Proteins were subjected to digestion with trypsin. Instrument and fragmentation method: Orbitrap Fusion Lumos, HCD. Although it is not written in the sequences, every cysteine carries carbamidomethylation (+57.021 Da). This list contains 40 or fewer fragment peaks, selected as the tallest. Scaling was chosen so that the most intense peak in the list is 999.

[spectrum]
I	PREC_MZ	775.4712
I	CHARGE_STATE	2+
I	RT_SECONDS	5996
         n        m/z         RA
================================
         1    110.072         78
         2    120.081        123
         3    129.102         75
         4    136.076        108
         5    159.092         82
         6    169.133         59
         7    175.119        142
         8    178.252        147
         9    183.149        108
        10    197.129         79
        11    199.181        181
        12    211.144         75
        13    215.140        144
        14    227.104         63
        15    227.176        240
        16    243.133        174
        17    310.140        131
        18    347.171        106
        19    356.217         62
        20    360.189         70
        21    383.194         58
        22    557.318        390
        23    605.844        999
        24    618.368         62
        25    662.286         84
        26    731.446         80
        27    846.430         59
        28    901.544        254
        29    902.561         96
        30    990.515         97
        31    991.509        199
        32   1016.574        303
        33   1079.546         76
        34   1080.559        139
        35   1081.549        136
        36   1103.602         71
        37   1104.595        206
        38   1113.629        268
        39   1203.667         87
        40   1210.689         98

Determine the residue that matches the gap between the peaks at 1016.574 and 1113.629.
Measured gap 97.055 versus residue mass 97.053: a match to proline (P).

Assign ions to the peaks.
175.119 is y1 +R; 731.446 is y7; 901.544 is y9 +GL; 1016.574 is y10 +N[+0.9840]; 1113.629 is y11 +P; 557.318 is y11++; 1210.689 is y12 +P; 605.844 is y12++; 227.176 is b2 +IL; 199.181 is a2; 183.149 is int LP-CO; 197.129 is int TL-H2O; 211.144 is int LP; 215.140 is int TL; 310.140 is int PPN[+0.9840]; 383.194 is int PN[+0.9840]GL

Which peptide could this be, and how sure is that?
ILLPPN[+0.9840]GLLSAATLR
Reliability: very strong
Alternatives: none found

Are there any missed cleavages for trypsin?
None.

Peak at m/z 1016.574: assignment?
The identity of the m/z 1016.574 peak is y10: the last 10 residues (NGLLSAATLR), charge 1+.

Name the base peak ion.
m/z 605.844 is assigned as y12++, that is, the last 12 residues (PPNGLLSAATLR), charge 2+.